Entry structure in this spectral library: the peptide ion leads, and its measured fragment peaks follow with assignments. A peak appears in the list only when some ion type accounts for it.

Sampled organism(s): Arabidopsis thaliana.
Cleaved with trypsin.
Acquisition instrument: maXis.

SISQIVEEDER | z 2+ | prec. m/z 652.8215
[304.164, 11] y2
[399.192, 6] b4-17
[419.190, 7] y3
[548.230, 8] y4
[677.274, 12] y5
[776.340, 28] y6
[872.413, 19] y7-17
[889.434, 100] y7
[1104.513, 16] y9
Estimated confidence: 99%